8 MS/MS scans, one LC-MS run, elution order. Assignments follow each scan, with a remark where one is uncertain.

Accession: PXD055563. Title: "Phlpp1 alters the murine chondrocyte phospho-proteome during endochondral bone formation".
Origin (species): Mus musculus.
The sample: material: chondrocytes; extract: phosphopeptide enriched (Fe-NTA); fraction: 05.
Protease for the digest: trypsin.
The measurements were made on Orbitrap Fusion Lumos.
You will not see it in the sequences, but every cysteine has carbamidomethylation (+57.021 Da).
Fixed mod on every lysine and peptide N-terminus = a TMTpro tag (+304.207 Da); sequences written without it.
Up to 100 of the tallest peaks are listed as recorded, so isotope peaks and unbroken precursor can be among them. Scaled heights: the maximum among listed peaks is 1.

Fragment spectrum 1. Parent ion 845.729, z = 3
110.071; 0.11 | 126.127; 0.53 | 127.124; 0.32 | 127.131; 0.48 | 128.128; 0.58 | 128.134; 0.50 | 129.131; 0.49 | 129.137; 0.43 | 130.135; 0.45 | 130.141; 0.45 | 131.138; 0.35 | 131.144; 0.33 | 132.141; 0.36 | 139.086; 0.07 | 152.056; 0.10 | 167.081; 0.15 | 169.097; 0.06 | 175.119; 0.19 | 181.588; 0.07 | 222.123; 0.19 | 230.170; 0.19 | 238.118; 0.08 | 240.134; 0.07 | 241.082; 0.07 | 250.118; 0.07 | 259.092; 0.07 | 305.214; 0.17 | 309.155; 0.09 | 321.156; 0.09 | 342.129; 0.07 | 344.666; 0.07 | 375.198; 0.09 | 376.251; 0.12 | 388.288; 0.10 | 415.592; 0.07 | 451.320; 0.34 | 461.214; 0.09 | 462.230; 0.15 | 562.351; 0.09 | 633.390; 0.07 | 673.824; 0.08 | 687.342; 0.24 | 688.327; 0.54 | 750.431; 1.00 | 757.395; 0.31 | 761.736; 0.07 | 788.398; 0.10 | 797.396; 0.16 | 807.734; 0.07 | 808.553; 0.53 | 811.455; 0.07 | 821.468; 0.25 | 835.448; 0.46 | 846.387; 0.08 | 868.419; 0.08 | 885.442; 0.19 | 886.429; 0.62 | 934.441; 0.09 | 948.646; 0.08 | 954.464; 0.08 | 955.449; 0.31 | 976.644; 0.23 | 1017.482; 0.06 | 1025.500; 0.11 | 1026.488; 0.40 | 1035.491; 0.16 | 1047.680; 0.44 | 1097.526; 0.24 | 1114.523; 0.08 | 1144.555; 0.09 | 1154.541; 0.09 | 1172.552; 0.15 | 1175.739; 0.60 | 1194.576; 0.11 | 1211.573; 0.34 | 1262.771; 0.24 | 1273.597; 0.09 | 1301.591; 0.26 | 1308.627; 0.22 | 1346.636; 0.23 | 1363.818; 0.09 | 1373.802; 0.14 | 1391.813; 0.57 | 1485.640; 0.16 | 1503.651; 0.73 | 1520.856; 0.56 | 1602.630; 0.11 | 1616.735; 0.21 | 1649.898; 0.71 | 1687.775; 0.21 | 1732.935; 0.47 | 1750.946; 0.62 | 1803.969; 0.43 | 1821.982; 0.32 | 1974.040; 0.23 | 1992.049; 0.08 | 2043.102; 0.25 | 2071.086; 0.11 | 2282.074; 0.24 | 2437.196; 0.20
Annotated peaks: 110.071 is immonium H | 126.127 is tag reporter | 127.124 is tag reporter | 127.131 is tag reporter | 128.128 is tag reporter | 128.134 is tag reporter | 129.131 is tag reporter | 129.137 is tag reporter | 130.135 is tag reporter | 130.141 is tag reporter | 131.138 is tag reporter | 131.144 is tag reporter | 132.141 is tag reporter | 305.214 is intact tag | 451.320 is y1 | 750.431 is y4 | 821.468 is y5 | 934.441 is b7-H3PO4 | 1035.491 is b8-H3PO4 | 1172.552 is b9-H3PO4 | 1301.591 is b10-H3PO4 | 1503.651 is b12-H3PO4 | 1616.735 is b13-H3PO4 | 1687.775 is b14-H3PO4
Peptide: GSET[Phospho]GSETHESDLAPSDK
How sure: about even, 45%
Alternatives: GS[Phospho]ETGSETHESDLAPSDK [less likely, 35%]; GSETGS[Phospho]ETHESDLAPSDK [less likely, 5%]
Positional isomers that this scan does not fully resolve.
Taxon: Mus musculus
Neutral mass: 2534.165 Da

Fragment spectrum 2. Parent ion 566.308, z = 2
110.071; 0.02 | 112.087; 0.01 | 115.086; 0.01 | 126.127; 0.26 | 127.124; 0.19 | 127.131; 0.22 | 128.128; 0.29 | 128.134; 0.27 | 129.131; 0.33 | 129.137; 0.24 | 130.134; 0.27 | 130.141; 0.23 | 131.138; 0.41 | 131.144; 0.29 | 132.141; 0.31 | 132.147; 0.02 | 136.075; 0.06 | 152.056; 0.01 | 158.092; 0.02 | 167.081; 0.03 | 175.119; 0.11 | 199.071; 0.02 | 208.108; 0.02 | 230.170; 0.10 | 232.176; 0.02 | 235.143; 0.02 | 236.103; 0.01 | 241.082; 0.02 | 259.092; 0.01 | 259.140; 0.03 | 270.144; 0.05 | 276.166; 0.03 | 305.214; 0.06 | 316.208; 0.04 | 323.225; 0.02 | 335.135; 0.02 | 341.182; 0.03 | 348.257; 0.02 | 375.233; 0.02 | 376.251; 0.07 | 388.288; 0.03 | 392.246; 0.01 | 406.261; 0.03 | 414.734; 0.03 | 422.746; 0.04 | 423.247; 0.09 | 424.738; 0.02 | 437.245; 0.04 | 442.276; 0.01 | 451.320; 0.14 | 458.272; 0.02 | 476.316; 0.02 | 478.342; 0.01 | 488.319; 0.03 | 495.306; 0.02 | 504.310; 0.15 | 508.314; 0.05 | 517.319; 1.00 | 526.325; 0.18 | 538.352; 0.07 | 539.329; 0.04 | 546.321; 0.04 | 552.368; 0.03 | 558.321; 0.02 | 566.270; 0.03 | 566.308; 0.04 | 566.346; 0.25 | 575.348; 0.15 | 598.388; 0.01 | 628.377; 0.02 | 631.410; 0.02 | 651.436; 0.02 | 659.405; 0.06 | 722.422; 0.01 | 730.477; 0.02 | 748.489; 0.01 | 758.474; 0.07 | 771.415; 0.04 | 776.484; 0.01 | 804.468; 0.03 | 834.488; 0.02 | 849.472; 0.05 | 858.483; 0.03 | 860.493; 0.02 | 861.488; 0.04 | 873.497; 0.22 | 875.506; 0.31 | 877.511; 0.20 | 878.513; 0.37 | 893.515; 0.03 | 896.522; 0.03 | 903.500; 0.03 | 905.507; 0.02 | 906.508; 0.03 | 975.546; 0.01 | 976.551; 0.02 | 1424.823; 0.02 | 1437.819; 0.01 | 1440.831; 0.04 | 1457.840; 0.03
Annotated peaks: 112.087 is immonium R-NH3 | 126.127 is tag reporter | 127.124 is tag reporter | 127.131 is tag reporter | 128.128 is tag reporter | 128.134 is tag reporter | 129.131 is tag reporter | 129.137 is tag reporter | 130.134 is tag reporter | 130.141 is tag reporter | 131.138 is tag reporter | 131.144 is tag reporter | 132.141 is tag reporter | 132.147 is tag reporter | 158.092 is y1-NH3 | 175.119 is y1 | 259.140 is y2-NH3 | 276.166 is y2 | 305.214 is intact tag | 375.233 is y3 | 488.319 is y4 | 517.319 is p-H3PO4^2+ | 546.321 is b3-H3PO4 | 558.321 is y5-NH3 | 566.308 is p^2+ | 575.348 is y5 | 628.377 is y6-H2O | 659.405 is b4-H3PO4 | 758.474 is b5-H3PO4
Peptide: T[Phospho]ASLVTR
How sure: about even, 50%
Alternatives: TAS[Phospho]LVTR [about even, 45%]
Positional isomers that this scan does not fully resolve.
Taxon: Mus musculus
Neutral mass: 1130.601 Da

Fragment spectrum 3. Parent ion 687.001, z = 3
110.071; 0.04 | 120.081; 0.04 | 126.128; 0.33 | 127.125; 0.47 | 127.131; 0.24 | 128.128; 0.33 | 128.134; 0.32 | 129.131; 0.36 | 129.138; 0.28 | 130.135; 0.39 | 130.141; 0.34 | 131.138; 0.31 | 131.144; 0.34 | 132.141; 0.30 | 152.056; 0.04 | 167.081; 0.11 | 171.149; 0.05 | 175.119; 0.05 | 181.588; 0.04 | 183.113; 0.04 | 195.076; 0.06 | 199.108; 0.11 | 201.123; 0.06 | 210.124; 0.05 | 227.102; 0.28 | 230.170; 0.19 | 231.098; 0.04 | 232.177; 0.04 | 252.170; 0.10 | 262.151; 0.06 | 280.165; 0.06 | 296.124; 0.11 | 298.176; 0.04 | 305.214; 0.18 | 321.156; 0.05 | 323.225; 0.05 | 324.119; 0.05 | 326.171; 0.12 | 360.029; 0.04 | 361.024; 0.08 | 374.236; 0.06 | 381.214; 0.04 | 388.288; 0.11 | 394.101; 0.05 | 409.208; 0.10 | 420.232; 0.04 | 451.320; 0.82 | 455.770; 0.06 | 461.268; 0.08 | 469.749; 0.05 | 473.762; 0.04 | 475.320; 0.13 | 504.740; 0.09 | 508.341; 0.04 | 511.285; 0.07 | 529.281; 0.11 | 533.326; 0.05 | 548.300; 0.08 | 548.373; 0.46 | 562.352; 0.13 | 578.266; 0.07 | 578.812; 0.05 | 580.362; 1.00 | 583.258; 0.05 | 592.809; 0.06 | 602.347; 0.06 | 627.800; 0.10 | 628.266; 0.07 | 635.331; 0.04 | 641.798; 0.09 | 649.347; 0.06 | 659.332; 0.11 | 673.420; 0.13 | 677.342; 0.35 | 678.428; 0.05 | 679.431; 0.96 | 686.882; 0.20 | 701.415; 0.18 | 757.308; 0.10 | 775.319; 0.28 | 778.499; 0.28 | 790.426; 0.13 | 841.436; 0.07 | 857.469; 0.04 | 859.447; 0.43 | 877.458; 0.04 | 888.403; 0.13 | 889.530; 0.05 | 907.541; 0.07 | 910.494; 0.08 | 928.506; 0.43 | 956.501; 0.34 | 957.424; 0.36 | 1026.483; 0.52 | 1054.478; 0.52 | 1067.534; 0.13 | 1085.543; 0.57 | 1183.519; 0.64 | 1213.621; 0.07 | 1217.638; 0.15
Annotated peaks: 126.128 is tag reporter | 127.125 is tag reporter | 127.131 is tag reporter | 128.128 is tag reporter | 128.134 is tag reporter | 129.131 is tag reporter | 129.138 is tag reporter | 130.135 is tag reporter | 130.141 is tag reporter | 131.138 is tag reporter | 131.144 is tag reporter | 132.141 is tag reporter | 199.108 is internal-PE-CO | 227.102 is internal-PE | 305.214 is intact tag | 326.171 is internal-PEV | 394.101 is internal-S[Phospho]PE | 451.320 is y1 | 461.268 is b2-H3PO4 | 548.300 is b3-H3PO4 | 562.352 is y2-H2O | 580.362 is y2 | 628.266 is b3-H2O | 677.342 is b4-H3PO4 | 679.431 is y3 | 757.308 is b4-H2O | 775.319 is b4 | 778.499 is y4 | 790.426 is b5-H3PO4 | 888.403 is b5 | 889.530 is y5-H2O | 907.541 is y5 | 957.424 is b6-H3PO4 | 1054.478 is b7-H3PO4 | 1183.519 is b8-H3PO4
Peptide: S[Phospho]SSELS[Phospho]PEVVEK
How sure: about even, 60%
Alternatives: SS[Phospho]SELS[Phospho]PEVVEK [less likely, 35%]; SSS[Phospho]ELS[Phospho]PEVVEK [less likely, 5%]
Positional isomers that this scan does not fully resolve.
Taxon: Mus musculus
Neutral mass: 2057.981 Da

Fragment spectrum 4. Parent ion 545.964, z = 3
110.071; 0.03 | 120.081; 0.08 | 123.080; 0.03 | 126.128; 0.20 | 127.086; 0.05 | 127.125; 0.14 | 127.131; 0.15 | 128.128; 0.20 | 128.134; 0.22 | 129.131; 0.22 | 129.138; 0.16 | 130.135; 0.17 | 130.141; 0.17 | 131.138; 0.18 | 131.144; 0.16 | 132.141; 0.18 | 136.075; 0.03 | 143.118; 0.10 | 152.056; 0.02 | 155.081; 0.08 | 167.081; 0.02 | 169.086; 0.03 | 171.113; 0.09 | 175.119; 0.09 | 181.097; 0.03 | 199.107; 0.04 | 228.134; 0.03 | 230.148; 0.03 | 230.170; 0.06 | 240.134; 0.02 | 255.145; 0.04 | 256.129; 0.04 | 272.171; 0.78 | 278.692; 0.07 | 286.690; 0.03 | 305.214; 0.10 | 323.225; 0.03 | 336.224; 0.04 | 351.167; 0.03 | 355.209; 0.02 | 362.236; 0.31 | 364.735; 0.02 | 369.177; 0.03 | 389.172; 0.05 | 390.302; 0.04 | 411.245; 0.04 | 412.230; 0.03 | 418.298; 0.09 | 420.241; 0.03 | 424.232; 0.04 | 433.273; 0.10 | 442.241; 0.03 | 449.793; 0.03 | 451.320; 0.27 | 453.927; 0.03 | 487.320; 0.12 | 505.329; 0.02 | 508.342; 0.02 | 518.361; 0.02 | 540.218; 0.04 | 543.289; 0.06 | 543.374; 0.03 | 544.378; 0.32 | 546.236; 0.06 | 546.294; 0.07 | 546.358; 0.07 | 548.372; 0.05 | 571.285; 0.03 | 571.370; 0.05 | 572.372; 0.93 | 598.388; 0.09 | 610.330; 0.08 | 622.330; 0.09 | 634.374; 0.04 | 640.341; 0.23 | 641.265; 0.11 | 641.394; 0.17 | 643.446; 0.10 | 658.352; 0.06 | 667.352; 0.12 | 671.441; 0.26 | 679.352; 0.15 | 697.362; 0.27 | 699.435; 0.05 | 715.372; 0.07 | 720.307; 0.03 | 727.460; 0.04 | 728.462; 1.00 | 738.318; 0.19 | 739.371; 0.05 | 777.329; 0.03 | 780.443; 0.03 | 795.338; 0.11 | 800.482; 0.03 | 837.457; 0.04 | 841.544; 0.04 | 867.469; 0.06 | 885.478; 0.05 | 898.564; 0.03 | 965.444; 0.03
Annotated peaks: 126.128 is tag reporter | 127.086 is internal-GP-CO | 127.125 is tag reporter | 127.131 is tag reporter | 128.128 is tag reporter | 128.134 is tag reporter | 129.131 is tag reporter | 129.138 is tag reporter | 130.135 is tag reporter | 130.141 is tag reporter | 131.138 is tag reporter | 131.144 is tag reporter | 132.141 is tag reporter | 143.118 is internal-GI-CO | 155.081 is internal-GP | 171.113 is internal-GI | 175.119 is y1 | 181.097 is internal-PT-H2O | 199.107 is internal-PT | 228.134 is internal-GIG | 255.145 is y2-NH3 | 256.129 is internal-GPT | 272.171 is y2 | 305.214 is intact tag | 355.209 is y3-H3PO4 | 362.236 is b1 | 389.172 is y7-H2O^2+ | 442.241 is y4-H3PO4 | 540.218 is y4 | 543.289 is y5-H3PO4 | 572.372 is b3 | 640.341 is y6-H3PO4 | 641.265 is y5 | 643.446 is a4 | 671.441 is b4 | 697.362 is y7-H3PO4 | 720.307 is y6-H2O | 728.462 is b5 | 738.318 is y6 | 777.329 is y7-H2O | 795.338 is y7 | 841.544 is b6 | 867.469 is y9-H3PO4 | 898.564 is b7 | 965.444 is y9
Peptide: GPLVGIGPTST[Phospho]PR
How sure: highly likely, 95%
Monoisotopic mass: 1634.8718 Da
Bond coverage: 10 of 12
Taxon: Mus musculus
Neutral mass: 1634.870 Da
Order taken from the database: P2-L3, S10-T11

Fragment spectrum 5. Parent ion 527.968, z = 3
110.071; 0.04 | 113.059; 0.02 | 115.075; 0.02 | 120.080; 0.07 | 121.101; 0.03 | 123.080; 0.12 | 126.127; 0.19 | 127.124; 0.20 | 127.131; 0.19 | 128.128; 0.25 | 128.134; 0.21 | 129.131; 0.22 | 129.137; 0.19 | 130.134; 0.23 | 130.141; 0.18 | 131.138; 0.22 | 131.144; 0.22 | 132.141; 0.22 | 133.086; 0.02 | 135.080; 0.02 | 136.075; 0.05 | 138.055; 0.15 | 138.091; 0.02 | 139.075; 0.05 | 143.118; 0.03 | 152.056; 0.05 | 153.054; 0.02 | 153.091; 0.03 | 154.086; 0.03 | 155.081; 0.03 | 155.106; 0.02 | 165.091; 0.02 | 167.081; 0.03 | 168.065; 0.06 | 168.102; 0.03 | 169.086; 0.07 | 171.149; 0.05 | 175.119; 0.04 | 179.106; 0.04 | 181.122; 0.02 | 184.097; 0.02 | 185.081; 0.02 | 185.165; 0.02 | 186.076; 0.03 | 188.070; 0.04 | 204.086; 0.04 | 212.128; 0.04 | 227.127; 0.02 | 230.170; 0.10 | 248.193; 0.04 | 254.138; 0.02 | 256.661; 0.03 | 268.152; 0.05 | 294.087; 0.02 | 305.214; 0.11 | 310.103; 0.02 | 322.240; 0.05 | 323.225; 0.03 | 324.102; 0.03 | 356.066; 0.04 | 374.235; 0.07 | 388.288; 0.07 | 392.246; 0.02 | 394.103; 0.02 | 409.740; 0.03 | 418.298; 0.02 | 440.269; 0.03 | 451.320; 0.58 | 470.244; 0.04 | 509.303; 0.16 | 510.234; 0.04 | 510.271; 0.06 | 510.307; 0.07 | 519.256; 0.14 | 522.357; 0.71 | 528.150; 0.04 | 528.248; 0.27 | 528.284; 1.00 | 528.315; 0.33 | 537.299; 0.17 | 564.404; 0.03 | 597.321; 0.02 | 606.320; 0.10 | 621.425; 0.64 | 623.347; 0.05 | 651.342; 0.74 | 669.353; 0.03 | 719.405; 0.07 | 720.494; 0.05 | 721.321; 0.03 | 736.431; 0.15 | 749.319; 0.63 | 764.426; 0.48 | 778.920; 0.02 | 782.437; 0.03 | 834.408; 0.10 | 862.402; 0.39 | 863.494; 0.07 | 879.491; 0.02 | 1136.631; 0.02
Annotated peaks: 126.127 is tag reporter | 127.124 is tag reporter | 127.131 is tag reporter | 128.128 is tag reporter | 128.134 is tag reporter | 129.131 is tag reporter | 129.137 is tag reporter | 130.134 is tag reporter | 130.141 is tag reporter | 131.138 is tag reporter | 131.144 is tag reporter | 132.141 is tag reporter | 136.075 is immonium Y | 305.214 is intact tag | 451.320 is y1 | 522.357 is y2 | 537.299 is b2-H3PO4 | 621.425 is y3 | 651.342 is b3-H3PO4 | 720.494 is y4 | 721.321 is a3 | 749.319 is b3 | 764.426 is b4-H3PO4 | 834.408 is a4 | 862.402 is b4 | 863.494 is b5-H3PO4
Peptide: S[Phospho]YNLVVAK
How sure: almost certain, 99%
Monoisotopic mass: 1580.8824 Da
Bond coverage: 5 of 7
Taxon: Mus musculus
Neutral mass: 1580.882 Da
Order taken from the database: S1-N3

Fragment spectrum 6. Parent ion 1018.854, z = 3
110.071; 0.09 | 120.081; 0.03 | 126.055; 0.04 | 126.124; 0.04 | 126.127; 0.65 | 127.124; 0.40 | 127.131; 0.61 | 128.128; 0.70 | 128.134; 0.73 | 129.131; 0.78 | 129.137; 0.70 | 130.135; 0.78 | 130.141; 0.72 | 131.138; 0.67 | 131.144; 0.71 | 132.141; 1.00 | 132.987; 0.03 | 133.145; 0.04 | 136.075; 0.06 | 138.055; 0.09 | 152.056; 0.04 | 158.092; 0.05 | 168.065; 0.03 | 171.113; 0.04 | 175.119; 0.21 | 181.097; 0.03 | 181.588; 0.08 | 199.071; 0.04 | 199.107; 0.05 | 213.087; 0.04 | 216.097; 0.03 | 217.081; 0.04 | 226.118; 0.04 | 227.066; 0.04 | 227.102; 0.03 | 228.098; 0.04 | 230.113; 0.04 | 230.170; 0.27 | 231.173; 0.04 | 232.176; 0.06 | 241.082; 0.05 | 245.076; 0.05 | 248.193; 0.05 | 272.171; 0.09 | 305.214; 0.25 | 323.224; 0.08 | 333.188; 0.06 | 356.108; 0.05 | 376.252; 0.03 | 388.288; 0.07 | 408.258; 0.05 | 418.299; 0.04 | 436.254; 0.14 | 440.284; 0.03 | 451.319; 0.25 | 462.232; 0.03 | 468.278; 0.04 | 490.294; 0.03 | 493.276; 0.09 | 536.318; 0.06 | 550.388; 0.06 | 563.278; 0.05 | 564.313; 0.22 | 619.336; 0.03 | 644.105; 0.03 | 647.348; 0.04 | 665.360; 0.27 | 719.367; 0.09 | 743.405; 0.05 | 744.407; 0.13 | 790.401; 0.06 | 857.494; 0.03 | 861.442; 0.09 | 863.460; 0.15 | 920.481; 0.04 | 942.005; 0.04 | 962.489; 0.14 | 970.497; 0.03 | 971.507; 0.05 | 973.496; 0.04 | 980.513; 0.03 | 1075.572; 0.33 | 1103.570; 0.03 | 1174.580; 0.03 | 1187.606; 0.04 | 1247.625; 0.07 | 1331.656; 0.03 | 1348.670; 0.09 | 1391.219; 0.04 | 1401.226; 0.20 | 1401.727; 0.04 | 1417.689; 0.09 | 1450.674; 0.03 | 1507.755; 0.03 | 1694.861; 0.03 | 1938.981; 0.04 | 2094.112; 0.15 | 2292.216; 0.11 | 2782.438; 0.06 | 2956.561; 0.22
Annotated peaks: 120.081 is immonium F | 126.124 is tag reporter | 126.127 is tag reporter | 127.124 is tag reporter | 127.131 is tag reporter | 128.128 is tag reporter | 128.134 is tag reporter | 129.131 is tag reporter | 129.137 is tag reporter | 130.135 is tag reporter | 130.141 is tag reporter | 131.138 is tag reporter | 131.144 is tag reporter | 132.141 is tag reporter | 133.145 is tag reporter | 158.092 is y1-NH3 | 171.113 is internal-TP-CO | 175.119 is y1 | 181.097 is internal-TP-H2O | 199.107 is internal-TP | 230.113 is internal-GAT | 305.214 is intact tag | 333.188 is y3 | 408.258 is a1 | 436.254 is b1 | 462.232 is y4 | 493.276 is b2 | 536.318 is a3 | 563.278 is y5 | 564.313 is b3 | 647.348 is b4-H2O | 665.360 is b4 | 719.367 is y7 | 744.407 is b5-H2O | 790.401 is y8 | 861.442 is y9 | 863.460 is b6 | 962.489 is y10 | 1075.572 is y11 | 1247.625 is y13 | 1348.670 is y14 | 1417.689 is y15-H3PO4 | 2094.112 is y18-H3PO4 | 2292.216 is y20-H3PO4 | 2782.438 is b23-H3PO4
Peptide: MGATPTPFKS[Phospho]TGDITAAGVTEASR
How sure: almost certain, 99%
Monoisotopic mass: 3053.5390 Da
Bond coverage: 16 of 23
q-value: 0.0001
Taxon: Mus musculus
Neutral mass: 3053.540 Da
Order taken from the database: P5-T6, P7-S10, G12-D13, G18-V19, A22-S23

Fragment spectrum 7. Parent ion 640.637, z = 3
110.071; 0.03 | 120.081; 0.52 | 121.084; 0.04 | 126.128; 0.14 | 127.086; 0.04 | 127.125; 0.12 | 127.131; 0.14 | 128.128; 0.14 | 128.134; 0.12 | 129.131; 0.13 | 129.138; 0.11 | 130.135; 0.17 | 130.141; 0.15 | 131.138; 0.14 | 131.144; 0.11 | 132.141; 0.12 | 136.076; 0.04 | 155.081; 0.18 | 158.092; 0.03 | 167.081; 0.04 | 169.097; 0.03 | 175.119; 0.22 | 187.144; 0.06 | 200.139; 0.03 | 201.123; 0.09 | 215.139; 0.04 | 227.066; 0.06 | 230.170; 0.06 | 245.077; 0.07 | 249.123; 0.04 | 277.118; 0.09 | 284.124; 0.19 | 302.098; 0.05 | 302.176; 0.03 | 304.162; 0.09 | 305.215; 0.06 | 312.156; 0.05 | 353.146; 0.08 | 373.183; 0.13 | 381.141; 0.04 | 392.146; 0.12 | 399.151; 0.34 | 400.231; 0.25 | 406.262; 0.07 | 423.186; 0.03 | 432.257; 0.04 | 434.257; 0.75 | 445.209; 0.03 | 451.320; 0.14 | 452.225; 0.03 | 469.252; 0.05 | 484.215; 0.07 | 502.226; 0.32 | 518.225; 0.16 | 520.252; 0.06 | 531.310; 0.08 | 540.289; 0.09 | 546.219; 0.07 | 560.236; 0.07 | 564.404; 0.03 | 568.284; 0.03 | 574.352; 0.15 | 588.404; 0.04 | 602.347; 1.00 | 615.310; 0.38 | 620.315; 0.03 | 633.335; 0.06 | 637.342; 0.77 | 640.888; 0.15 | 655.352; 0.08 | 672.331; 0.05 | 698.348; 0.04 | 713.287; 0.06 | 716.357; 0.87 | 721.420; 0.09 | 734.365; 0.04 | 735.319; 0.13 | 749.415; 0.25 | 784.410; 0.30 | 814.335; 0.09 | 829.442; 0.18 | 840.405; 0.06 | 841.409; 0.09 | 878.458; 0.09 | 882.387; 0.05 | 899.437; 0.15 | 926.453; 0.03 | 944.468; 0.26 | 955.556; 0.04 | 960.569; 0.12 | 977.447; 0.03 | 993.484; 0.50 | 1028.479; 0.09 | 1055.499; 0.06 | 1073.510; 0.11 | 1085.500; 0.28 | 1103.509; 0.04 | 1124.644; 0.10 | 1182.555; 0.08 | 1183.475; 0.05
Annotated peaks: 120.081 is immonium F | 121.084 is immonium F iso1 | 126.128 is tag reporter | 127.125 is tag reporter | 127.131 is tag reporter | 128.128 is tag reporter | 128.134 is tag reporter | 129.131 is tag reporter | 129.138 is tag reporter | 130.135 is tag reporter | 130.141 is tag reporter | 131.138 is tag reporter | 131.144 is tag reporter | 132.141 is tag reporter | 158.092 is y1-NH3 | 169.097 is internal-PA | 175.119 is y1 | 187.144 is internal-IT-CO | 215.139 is internal-IT | 227.066 is internal-ED-H2O | 245.077 is internal-ED | 249.123 is internal-FE-CO | 277.118 is internal-FE | 304.162 is y2 | 305.215 is intact tag | 373.183 is y3-H3PO4 | 392.146 is internal-FED | 406.262 is a1 | 434.257 is b1 | 445.209 is internal-PAFE | 502.226 is y4-H3PO4 | 531.310 is b2 | 560.236 is internal-PAFED | 574.352 is a3 | 602.347 is b3 | 615.310 is y5-H3PO4 | 713.287 is y5 | 716.357 is y6-H3PO4 | 721.420 is a4 | 735.319 is y12-NH3^2+ | 749.415 is b4 | 814.335 is y6 | 829.442 is y7-H3PO4 | 878.458 is b5 | 944.468 is y8-H3PO4 | 993.484 is b6 | 1073.510 is y9-H3PO4
Peptide: EPAFEDITLES[Phospho]ER
How sure: almost certain, 99%
Monoisotopic mass: 1918.8886 Da
Bond coverage: 10 of 12
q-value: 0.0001
Taxon: Mus musculus
Neutral mass: 1918.889 Da
Order taken from the database: L9-S11

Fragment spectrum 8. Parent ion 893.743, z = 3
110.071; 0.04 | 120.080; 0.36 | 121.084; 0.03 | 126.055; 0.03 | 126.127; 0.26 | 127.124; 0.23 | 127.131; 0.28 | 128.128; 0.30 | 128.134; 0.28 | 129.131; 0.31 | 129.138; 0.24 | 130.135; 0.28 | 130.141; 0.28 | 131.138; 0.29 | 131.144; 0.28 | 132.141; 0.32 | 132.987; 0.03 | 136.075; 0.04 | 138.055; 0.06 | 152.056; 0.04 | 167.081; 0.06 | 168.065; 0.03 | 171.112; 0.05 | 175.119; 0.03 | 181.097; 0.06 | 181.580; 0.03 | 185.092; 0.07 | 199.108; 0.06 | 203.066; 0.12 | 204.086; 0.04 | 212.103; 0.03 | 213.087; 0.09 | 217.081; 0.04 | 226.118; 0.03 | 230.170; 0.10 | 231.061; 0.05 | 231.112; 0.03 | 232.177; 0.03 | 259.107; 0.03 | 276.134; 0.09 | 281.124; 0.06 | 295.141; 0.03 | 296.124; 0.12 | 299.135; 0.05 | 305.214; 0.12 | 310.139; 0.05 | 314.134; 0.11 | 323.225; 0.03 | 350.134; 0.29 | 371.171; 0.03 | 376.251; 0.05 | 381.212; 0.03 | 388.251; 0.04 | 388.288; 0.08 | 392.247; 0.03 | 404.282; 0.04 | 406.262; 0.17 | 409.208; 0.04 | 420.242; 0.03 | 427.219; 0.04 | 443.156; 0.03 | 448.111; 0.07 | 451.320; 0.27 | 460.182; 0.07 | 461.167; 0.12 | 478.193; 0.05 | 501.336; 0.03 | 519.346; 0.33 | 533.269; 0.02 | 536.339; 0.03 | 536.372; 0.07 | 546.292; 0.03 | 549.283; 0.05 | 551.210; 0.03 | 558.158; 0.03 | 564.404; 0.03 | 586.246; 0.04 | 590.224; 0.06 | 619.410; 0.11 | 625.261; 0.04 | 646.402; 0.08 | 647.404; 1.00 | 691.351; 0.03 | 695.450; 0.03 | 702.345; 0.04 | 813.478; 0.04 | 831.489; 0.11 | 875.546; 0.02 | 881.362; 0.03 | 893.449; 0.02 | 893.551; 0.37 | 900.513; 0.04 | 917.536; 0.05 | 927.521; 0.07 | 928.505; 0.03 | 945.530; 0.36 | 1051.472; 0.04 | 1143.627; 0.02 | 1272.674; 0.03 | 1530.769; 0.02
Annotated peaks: 120.080 is immonium F | 121.084 is immonium F iso1 | 126.127 is tag reporter | 127.124 is tag reporter | 127.131 is tag reporter | 128.128 is tag reporter | 128.134 is tag reporter | 129.131 is tag reporter | 129.138 is tag reporter | 130.135 is tag reporter | 130.141 is tag reporter | 131.138 is tag reporter | 131.144 is tag reporter | 132.141 is tag reporter | 167.081 is internal-PS-H2O | 171.112 is internal-PT-CO | 181.097 is internal-PT-H2O | 185.092 is internal-PS | 199.108 is internal-PT | 203.066 is y2-H3PO4 | 212.103 is internal-NP | 213.087 is internal-PD | 217.081 is internal-DT | 226.118 is internal-QP | 276.134 is internal-FQ | 281.124 is internal-PSN-H2O | 296.124 is internal-PDT-H2O | 299.135 is internal-PSN | 305.214 is intact tag | 314.134 is internal-PDT | 350.134 is y3-H3PO4 | 406.262 is b1 | 427.219 is internal-PDTL | 448.111 is y3 | 478.193 is y4-H3PO4 | 501.336 is b2-H2O | 519.346 is b2 | 558.158 is y4-H2O | 586.246 is internal-PTEGSN | 619.410 is a3 | 625.261 is y5-H3PO4 | 647.404 is b3 | 702.345 is internal-PDTLFQ | 813.478 is b5-H2O | 831.489 is b5 | 917.536 is a6 | 927.521 is b6-H2O | 928.505 is b6-NH3 | 945.530 is b6 | 1051.472 is y9-H3PO4 | 1143.627 is b8 | 1272.674 is b9 | 1530.769 is b12
Peptide: TLQPSNPTEGSNPDTLFQFS[Phospho]D
How sure: almost certain, 99%
Monoisotopic mass: 2678.2074 Da
Bond coverage: 9 of 20
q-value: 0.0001
Taxon: Mus musculus
Neutral mass: 2678.207 Da
Order taken from the database: P4-S5, P7-T8, G10-N12, P13-Q18, F19-D21